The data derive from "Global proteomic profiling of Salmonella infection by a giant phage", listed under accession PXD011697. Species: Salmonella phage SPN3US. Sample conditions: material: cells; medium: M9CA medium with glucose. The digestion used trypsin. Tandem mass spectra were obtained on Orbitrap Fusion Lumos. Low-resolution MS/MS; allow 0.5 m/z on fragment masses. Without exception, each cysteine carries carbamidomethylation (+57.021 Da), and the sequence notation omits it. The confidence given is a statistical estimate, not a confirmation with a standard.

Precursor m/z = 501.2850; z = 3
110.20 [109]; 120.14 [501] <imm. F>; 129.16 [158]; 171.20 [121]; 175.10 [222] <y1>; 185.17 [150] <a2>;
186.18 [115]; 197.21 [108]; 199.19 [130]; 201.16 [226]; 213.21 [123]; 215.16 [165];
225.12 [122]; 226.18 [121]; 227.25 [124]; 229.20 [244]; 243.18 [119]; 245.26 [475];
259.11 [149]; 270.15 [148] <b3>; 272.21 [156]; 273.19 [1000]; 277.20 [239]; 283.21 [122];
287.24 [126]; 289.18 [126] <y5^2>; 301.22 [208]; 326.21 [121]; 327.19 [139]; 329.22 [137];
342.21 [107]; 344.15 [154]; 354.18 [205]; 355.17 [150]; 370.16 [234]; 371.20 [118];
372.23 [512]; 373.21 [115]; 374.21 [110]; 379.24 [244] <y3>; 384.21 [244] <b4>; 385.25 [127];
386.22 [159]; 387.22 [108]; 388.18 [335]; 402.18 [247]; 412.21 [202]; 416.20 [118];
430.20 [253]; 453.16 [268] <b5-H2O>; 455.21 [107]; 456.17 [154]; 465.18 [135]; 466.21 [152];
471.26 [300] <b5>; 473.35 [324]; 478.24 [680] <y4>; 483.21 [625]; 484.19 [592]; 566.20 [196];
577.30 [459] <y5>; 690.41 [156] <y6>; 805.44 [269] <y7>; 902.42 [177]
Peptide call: (ac)-LGGNSLLDLVVFGR (highly likely)
Formula: C68H112N18O20
Precursor error: +2.1 ppm
Intensity explained: 26%
Measured neutral mass: 1500.833 Da